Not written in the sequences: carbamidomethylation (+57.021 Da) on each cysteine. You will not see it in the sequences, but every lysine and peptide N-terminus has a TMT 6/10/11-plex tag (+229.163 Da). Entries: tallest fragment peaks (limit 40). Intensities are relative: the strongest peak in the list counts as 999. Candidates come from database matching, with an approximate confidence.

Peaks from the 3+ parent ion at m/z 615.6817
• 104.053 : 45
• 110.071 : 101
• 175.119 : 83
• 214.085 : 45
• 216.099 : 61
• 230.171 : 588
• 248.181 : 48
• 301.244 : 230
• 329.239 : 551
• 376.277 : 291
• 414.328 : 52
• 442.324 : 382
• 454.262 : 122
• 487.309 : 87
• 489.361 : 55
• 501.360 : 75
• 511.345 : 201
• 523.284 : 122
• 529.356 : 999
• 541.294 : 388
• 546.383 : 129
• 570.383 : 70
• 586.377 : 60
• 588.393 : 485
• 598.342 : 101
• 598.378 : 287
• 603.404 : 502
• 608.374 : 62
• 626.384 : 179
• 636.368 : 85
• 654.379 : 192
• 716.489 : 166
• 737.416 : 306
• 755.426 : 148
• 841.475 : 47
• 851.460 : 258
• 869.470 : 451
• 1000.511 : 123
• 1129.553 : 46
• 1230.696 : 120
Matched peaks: {"y1 +K": 376.277, "y2 +L": 489.361, "y3 +G": 546.383, "y4 +G": 603.404, "y5 +I": 716.489, "b2 +SH": 454.262, "b3 +S": 541.294, "b4 +I": 654.379, "b5 +T": 755.426, "b6 +N": 869.470, "b7 +M": 1000.511, "b8 +E": 1129.553, "y3-NH3": 529.356, "y4-NH3": 586.377, "b3-H2O": 523.284, "b4-H2O": 636.368, "b5-H2O": 737.416, "b6-H2O": 851.460, "a4": 626.384, "a6": 841.475, "internal TN": 216.099, "imm M": 104.053, "imm H": 110.071, "whole tag": 230.171}
First choice: SHSITNMEIGGLK
Chance of being right: 0.99
Modifications: only the fixed ones | Elemental formula: C74[13C]8H139N19[15N]2O24S | Precursor mass error: +0.1 ppm | Bonds covered: 11 of 12 | Protein's organism: Homo sapiens | Neutral mass: 1844.023 Da

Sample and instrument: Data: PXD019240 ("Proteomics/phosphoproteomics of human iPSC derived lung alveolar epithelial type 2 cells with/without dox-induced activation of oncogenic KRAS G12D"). In terms of species, the sample is from Homo sapiens. Conditions of this sample: strain: iPSC line with NKX2-1 GFP and SFTPC tdTomato reporters; material: iPSC-derived alveolar epithelial type 2 cells; genotype: doxycycline-inducible KRAS G12D in AAVS1; extract: whole proteome; tmt mix: doxycycline vs vehicle. Enzymatic digestion was performed using trypsin. The measurements were made on Q Exactive HF-X. Multiply charged fragments may be listed at their singly charged m/z, since the data were charge-deconvoluted.